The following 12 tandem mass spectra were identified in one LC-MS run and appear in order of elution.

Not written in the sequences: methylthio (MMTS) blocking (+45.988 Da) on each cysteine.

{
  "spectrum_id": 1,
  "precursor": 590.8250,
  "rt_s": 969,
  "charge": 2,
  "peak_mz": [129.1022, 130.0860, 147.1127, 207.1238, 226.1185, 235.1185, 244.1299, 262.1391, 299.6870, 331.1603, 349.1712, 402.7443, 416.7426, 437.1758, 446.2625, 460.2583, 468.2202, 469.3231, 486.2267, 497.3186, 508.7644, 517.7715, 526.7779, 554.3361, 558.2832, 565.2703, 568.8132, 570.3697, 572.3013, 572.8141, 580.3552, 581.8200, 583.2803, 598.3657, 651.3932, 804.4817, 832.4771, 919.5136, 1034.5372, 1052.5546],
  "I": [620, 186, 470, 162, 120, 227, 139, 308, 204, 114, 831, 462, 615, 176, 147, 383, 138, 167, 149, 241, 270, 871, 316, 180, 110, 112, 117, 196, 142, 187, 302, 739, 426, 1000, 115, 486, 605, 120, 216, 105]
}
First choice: RLQVTPHSDK, probability 99%
Bond coverage: 6 of 9; Neutral mass: 1179.635 Da; Stretches of unproven order: R1-V4
Identified fragments: {"147.1127": "y1", "262.1391": "y2", "349.1712": "y3", "486.2267": "y4", "583.2803": "y5", "497.3186": "b4", "598.3657": "b5", "299.6870": "b5²⁺", "832.4771": "b7", "416.7426": "b7²⁺", "919.5136": "b8", "460.2583": "b8²⁺", "1034.5372": "b9", "517.7715": "b9²⁺", "129.1022": "y1-H2O", "130.0860": "y1-NH3", "244.1299": "y2-H2O", "331.1603": "y3-H2O", "468.2202": "y4-H2O", "565.2703": "y5-H2O", "580.3552": "b5-H2O", "508.7644": "b9-H2O²⁺", "469.3231": "a4", "570.3697": "a5", "804.4817": "a7", "581.8200": "p-H2O²⁺", "207.1238": "int(PH-CO)", "235.1185": "int(PH)", "437.1758": "int(PHSD)"}

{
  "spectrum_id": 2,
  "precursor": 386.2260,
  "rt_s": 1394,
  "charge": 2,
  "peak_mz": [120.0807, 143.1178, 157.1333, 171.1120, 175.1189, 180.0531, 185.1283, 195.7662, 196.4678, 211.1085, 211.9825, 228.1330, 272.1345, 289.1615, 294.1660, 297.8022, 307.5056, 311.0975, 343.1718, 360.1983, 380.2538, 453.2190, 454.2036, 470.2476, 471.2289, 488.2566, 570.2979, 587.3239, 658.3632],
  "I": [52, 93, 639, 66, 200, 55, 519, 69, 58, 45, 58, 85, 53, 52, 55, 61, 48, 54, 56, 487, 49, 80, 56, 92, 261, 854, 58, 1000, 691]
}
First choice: LAVQANR, probability 99%
Bond coverage: 6 of 6; Neutral mass: 770.437 Da; Stretches of unproven order: none
Identified fragments: {"175.1189": "y1", "289.1615": "y2", "360.1983": "y3", "488.2566": "y4", "587.3239": "y5", "294.1660": "y5²⁺", "658.3632": "y6", "185.1283": "b2", "272.1345": "y2-NH3", "343.1718": "y3-NH3", "470.2476": "y4-H2O", "471.2289": "y4-NH3", "570.2979": "y5-NH3", "157.1333": "a2", "143.1178": "int(AV-CO)", "171.1120": "int(AV)", "228.1330": "int(VQ)"}

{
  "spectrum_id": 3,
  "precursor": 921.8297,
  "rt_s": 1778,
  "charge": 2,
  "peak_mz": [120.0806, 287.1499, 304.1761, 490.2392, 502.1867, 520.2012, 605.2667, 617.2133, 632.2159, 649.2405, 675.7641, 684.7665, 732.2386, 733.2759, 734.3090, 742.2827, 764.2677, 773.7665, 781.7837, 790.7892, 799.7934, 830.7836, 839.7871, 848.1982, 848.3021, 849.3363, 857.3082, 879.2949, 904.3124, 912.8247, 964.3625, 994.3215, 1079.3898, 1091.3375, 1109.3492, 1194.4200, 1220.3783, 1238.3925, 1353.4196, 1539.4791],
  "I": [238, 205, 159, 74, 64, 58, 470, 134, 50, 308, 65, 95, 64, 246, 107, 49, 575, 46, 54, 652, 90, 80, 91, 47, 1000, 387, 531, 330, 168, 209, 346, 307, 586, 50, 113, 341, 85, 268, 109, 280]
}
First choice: FRGEDEDDDDRDDDE, probability 99%
Bond coverage: 12 of 14; Neutral mass: 1841.645 Da; Stretches of unproven order: F1-R2, G3-E4
Identified fragments: {"649.2405": "y5", "764.2677": "y6", "879.2949": "y7", "994.3215": "y8", "1109.3492": "y9", "1238.3925": "y10", "1353.4196": "y11", "1539.4791": "y13", "304.1761": "b2", "490.2392": "b4", "605.2667": "b5", "734.3090": "b6", "849.3363": "b7", "964.3625": "b8", "1079.3898": "b9", "1194.4200": "b10", "675.7641": "b11²⁺", "733.2759": "b12²⁺", "790.7892": "b13²⁺", "848.3021": "b14²⁺", "632.2159": "y5-NH3", "1091.3375": "y9-H2O", "1220.3783": "y10-H2O", "287.1499": "b2-NH3", "781.7837": "b13-H2O²⁺", "839.7871": "b14-NH3²⁺", "912.8247": "p-H2O²⁺", "502.1867": "int(DDDR)", "120.0806": "imm F"}

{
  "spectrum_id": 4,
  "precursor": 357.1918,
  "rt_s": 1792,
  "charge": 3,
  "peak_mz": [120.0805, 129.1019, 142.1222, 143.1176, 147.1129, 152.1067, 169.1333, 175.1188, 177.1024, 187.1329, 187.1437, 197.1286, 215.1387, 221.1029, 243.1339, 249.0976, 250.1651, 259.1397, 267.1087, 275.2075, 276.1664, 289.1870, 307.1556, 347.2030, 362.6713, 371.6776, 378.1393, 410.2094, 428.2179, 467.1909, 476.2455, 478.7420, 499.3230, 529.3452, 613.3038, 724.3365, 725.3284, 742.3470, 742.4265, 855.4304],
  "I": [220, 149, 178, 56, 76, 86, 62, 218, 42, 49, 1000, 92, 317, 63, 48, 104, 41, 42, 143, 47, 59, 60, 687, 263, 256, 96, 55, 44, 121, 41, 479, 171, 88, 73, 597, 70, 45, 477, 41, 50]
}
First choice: LTLEHEATR, probability 99%
Bond coverage: 8 of 8; Neutral mass: 1068.554 Da; Stretches of unproven order: none
Identified fragments: {"175.1188": "y1", "276.1664": "y2", "347.2030": "y3", "476.2455": "y4", "613.3038": "y5", "307.1556": "y5²⁺", "742.3470": "y6", "371.6776": "y6²⁺", "855.4304": "y7", "428.2179": "y7²⁺", "478.7420": "y8²⁺", "215.1387": "b2", "259.1397": "y2-NH3", "724.3365": "y6-H2O", "362.6713": "y6-H2O²⁺", "197.1286": "b2-H2O", "187.1437": "a2", "243.1339": "int(LE)", "249.0976": "int(EH-H2O)", "267.1087": "int(EH)", "467.1909": "int(EHEA)"}

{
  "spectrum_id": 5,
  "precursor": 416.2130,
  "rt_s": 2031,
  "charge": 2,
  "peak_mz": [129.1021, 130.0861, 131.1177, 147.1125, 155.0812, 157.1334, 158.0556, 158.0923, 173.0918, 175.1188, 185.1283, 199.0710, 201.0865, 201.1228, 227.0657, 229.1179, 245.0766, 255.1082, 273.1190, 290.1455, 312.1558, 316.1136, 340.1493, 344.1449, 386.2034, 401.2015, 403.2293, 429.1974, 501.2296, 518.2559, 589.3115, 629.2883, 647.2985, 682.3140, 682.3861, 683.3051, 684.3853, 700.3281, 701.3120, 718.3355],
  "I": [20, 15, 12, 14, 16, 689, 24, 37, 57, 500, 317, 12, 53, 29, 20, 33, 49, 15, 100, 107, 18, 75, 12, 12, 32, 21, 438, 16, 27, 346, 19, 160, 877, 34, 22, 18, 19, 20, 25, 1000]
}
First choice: LAEDIDR, probability 99%
Bond coverage: 6 of 6; Neutral mass: 830.411 Da; Stretches of unproven order: none
Identified fragments: {"175.1188": "y1", "290.1455": "y2", "403.2293": "y3", "518.2559": "y4", "647.2985": "y5", "718.3355": "y6", "185.1283": "b2", "429.1974": "b4", "158.0923": "y1-NH3", "273.1190": "y2-NH3", "386.2034": "y3-NH3", "501.2296": "y4-NH3", "629.2883": "y5-H2O", "700.3281": "y6-H2O", "701.3120": "y6-NH3", "157.1334": "a2", "401.2015": "a4", "173.0918": "int(AE-CO)", "201.0865": "int(AE)", "201.1228": "int(DI-CO)", "227.0657": "int(ED-H2O)", "229.1179": "int(DI)", "245.0766": "int(ED)", "316.1136": "int(AED)", "344.1449": "int(DID)"}

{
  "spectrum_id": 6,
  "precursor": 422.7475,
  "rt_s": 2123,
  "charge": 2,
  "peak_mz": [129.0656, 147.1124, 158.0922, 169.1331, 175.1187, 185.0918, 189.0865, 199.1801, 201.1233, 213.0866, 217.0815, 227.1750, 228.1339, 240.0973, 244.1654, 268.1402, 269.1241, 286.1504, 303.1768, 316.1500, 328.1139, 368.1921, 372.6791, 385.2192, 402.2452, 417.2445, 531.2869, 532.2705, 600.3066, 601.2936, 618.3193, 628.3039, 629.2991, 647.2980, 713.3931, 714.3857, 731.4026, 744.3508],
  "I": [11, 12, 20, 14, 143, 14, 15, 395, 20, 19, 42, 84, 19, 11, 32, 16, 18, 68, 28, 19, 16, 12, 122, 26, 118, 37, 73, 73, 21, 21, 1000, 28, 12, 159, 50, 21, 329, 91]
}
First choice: ILSEVQR, probability 99%
Bond coverage: 6 of 6; Neutral mass: 843.480 Da; Stretches of unproven order: none
Identified fragments: {"175.1187": "y1", "303.1768": "y2", "402.2452": "y3", "531.2869": "y4", "618.3193": "y5", "731.4026": "y6", "227.1750": "b2", "158.0922": "y1-NH3", "286.1504": "y2-NH3", "385.2192": "y3-NH3", "600.3066": "y5-H2O", "601.2936": "y5-NH3", "713.3931": "y6-H2O", "199.1801": "a2", "189.0865": "int(SE-CO)", "201.1233": "int(LS)", "217.0815": "int(SE)", "228.1339": "int(VQ)", "316.1500": "int(SEV)"}
Looks chimeric with: VPDDLER (2+), giving y3 417.2445, y4 532.2705, y5 647.2980, y6 744.3508

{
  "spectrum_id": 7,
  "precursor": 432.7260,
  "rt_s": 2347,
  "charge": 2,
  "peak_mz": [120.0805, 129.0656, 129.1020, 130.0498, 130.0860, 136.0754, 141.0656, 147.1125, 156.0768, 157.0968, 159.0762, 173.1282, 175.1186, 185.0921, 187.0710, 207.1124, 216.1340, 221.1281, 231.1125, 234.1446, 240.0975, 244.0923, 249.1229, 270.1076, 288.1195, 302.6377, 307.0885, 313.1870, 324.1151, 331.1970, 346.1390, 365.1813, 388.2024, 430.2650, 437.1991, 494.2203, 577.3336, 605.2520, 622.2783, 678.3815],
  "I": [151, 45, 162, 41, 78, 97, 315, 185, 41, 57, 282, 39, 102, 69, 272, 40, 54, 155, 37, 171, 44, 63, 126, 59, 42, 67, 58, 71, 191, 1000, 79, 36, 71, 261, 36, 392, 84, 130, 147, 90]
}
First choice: ADTFVPSK, probability 99%
Bond coverage: 6 of 7; Neutral mass: 863.437 Da; Stretches of unproven order: A1-D2
Identified fragments: {"147.1125": "y1", "234.1446": "y2", "331.1970": "y3", "430.2650": "y4", "577.3336": "y5", "678.3815": "y6", "187.0710": "b2", "288.1195": "b3", "129.1020": "y1-H2O", "130.0860": "y1-NH3", "216.1340": "y2-H2O", "313.1870": "y3-H2O", "388.2024": "y7-H2O²⁺", "270.1076": "b3-H2O", "159.0762": "a2", "157.0968": "int(PS-CO)", "185.0921": "int(PS)", "221.1281": "int(TF-CO)", "231.1125": "int(TF-H2O)", "249.1229": "int(TF)", "120.0805": "imm F"}

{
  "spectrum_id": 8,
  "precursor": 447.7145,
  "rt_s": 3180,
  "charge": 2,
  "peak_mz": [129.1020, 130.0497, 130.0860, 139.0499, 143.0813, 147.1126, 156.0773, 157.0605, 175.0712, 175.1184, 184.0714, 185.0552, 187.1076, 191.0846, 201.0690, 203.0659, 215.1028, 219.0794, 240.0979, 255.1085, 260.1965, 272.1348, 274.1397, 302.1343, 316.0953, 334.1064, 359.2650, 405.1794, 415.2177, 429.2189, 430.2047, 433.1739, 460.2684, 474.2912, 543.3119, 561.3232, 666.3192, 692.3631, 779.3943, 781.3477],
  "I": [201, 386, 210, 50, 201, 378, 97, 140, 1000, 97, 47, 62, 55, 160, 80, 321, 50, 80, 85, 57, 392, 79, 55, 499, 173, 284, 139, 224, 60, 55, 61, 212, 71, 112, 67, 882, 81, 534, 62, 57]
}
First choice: DSMSDVIK, probability 99%
Bond coverage: 7 of 7; Neutral mass: 893.414 Da; Stretches of unproven order: none
Identified fragments: {"147.1126": "y1", "260.1965": "y2", "359.2650": "y3", "474.2912": "y4", "561.3232": "y5", "692.3631": "y6", "779.3943": "y7", "203.0659": "b2", "334.1064": "b3", "129.1020": "y1-H2O", "130.0860": "y1-NH3", "543.3119": "y5-H2O", "185.0552": "b2-H2O", "316.0953": "b3-H2O", "175.0712": "a2", "187.1076": "int(DV-CO)", "191.0846": "int(SM-CO)", "201.0690": "int(SM-H2O)", "215.1028": "int(DV)", "219.0794": "int(SM)", "302.1343": "int(SDV)", "415.2177": "int(SDVI)", "433.1739": "int(MSDV)"}

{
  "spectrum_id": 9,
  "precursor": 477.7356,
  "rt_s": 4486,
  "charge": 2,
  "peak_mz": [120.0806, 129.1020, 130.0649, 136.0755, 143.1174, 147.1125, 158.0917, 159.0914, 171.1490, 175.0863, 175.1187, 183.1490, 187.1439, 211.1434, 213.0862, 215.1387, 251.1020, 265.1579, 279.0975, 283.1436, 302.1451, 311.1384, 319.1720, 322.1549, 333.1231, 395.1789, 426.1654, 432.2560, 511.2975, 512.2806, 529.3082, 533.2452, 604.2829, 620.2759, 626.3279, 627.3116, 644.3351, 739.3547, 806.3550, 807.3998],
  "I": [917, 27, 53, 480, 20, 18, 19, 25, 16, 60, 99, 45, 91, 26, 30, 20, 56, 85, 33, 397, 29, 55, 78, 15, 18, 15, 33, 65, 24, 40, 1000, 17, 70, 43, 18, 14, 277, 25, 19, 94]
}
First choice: FYDPLSGR, probability 90% / FYDPISGR, probability 10%
Mass alone cannot separate the I and L versions.
Bond coverage: 6 of 7; Neutral mass: 953.457 Da; Stretches of unproven order: S6-G7
Identified fragments, assuming the first: {"175.1187": "y1", "319.1720": "y3", "432.2560": "y4", "529.3082": "y5", "265.1579": "y5²⁺", "644.3351": "y6", "807.3998": "y7", "311.1384": "b2", "426.1654": "b3", "158.0917": "y1-NH3", "302.1451": "y3-NH3", "511.2975": "y5-H2O", "512.2806": "y5-NH3", "626.3279": "y6-H2O", "627.3116": "y6-NH3", "283.1436": "a2", "183.1490": "int(PL-CO)", "211.1434": "int(PL)", "213.0862": "int(DP)", "251.1020": "int(YD-CO)", "279.0975": "int(YD)", "120.0806": "imm F", "136.0755": "imm Y"}

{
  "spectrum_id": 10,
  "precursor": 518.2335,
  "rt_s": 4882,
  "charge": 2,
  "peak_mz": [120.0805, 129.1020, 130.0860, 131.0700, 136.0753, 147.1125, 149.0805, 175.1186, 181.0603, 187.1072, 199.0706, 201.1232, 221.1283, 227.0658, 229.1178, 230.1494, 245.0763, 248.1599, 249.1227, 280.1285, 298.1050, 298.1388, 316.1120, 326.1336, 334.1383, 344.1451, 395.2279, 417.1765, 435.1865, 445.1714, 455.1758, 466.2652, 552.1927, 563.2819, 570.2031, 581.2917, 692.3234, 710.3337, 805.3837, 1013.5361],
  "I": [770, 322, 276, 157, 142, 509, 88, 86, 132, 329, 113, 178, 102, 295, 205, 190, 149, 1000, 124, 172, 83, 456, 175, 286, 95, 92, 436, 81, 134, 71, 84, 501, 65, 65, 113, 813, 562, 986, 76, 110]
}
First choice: [Gln->pyro-Glu]-QDVEDAFTK, probability 99%
Bond coverage: 7 of 8; Neutral mass: 1034.452 Da; Stretches of unproven order: Q1-D2
Identified fragments: {"147.1125": "y1", "248.1599": "y2", "395.2279": "y3", "466.2652": "y4", "581.2917": "y5", "710.3337": "y6", "227.0658": "b2", "326.1336": "b3", "455.1758": "b4", "570.2031": "b5", "129.1020": "y1-H2O", "130.0860": "y1-NH3", "230.1494": "y2-H2O", "563.2819": "y5-H2O", "692.3234": "y6-H2O", "552.1927": "b5-H2O", "199.0706": "a2", "298.1388": "a3", "201.1232": "int(VE-CO)", "221.1283": "int(FT-CO)", "229.1178": "int(VE)", "245.0763": "int(ED)", "249.1227": "int(FT)", "298.1050": "int(EDA-H2O)", "316.1120": "int(EDA)", "334.1383": "int(DAF)", "344.1451": "int(DVE)", "435.1865": "int(DAFT)", "120.0805": "imm F"}

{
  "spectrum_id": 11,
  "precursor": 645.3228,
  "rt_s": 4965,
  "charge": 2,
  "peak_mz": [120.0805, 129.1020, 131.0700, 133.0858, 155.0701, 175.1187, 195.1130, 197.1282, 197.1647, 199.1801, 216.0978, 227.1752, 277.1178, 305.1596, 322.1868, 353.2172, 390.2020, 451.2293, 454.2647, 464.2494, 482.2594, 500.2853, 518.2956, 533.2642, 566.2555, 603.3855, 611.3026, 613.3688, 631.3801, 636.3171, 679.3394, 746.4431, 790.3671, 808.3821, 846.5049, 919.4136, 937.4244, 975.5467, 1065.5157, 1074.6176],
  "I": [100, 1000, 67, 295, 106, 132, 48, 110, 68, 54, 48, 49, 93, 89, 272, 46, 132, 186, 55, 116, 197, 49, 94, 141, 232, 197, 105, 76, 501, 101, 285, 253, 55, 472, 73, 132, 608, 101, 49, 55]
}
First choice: [Gln->pyro-Glu]-QLKEEIDEFR, probability 99%
Bond coverage: 8 of 9; Neutral mass: 1288.631 Da; Stretches of unproven order: Q1-L2
Identified fragments: {"175.1187": "y1", "322.1868": "y2", "451.2293": "y3", "566.2555": "y4", "679.3394": "y5", "808.3821": "y6", "937.4244": "y7", "1065.5157": "y8", "533.2642": "y8²⁺", "353.2172": "b3", "482.2594": "b4", "611.3026": "b5", "305.1596": "y2-NH3", "790.3671": "y6-H2O", "919.4136": "y7-H2O", "464.2494": "b4-H2O", "197.1282": "a2", "454.2647": "a4", "636.3171": "p-H2O²⁺", "277.1178": "int(EF)", "120.0805": "imm F"}

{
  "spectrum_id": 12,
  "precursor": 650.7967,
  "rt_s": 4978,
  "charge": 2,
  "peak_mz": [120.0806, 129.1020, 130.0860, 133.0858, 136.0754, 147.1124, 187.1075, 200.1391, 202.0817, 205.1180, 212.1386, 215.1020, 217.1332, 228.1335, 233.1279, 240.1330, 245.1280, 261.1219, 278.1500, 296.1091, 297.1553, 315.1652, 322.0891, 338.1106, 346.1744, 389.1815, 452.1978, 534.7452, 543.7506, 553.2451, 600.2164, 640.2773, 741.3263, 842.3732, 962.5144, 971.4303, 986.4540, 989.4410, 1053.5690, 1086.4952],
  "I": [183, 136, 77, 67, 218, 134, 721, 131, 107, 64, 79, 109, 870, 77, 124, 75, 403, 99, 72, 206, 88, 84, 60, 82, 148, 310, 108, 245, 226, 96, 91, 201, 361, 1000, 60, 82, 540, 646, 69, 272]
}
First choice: DVPFTTSTGVCK, probability 99%
Bond coverage: 9 of 11; Neutral mass: 1299.579 Da; Stretches of unproven order: D1-V2, G9-V10
Identified fragments: {"147.1124": "y1", "296.1091": "y2", "452.1978": "y4", "553.2451": "y5", "640.2773": "y6", "741.3263": "y7", "842.3732": "y8", "989.4410": "y9", "1086.4952": "y10", "543.7506": "y10²⁺", "215.1020": "b2", "129.1020": "y1-H2O", "130.0860": "y1-NH3", "971.4303": "y9-H2O", "534.7452": "y10-H2O²⁺", "187.1075": "a2", "217.1332": "int(PF-CO)", "245.1280": "int(PF)", "346.1744": "int(PFT)", "120.0806": "imm F"}

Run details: Derived from Marchantia polymorpha. Enzymatic digestion was performed using trypsin. Instrument used: Orbitrap Exploris 480. Fragmentation used: HCD.